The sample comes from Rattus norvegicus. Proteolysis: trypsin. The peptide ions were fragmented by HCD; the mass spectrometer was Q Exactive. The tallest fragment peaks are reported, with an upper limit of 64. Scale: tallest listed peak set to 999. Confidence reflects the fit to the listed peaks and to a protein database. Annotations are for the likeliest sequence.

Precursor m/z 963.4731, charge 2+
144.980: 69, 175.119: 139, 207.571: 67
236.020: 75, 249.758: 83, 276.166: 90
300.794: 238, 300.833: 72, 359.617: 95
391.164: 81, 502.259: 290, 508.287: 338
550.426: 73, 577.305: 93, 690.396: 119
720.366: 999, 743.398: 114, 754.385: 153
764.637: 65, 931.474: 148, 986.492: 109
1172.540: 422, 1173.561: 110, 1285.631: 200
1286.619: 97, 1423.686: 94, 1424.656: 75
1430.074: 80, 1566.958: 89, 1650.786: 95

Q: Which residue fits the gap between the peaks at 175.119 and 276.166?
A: The spacing comes out at 101.047. That corresponds to threonine (T), residue mass 101.048.

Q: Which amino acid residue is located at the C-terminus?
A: Arginine, R.

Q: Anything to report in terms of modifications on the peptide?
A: Yes, the peptide is modified: oxidation on M1.

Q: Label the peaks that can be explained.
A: 175.12 y1, 276.17 y2, 391.16 b3, 502.26 y4, 577.31 b5-CH4SO, 743.40 y6, 754.39 b6, 931.47 prec-CH4SO++, 986.49 y8, 1172.54 y10, 1285.63 y11, 1424.66 b12, 1650.79 b14

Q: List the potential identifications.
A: M[+15.9949]KDLHLGEQDLQPETR [confident, 99%]

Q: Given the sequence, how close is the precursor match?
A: m/z calculated: 963.4729. Resulting error: +0.2 ppm.

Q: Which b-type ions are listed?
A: b3, b6, b12 and b14.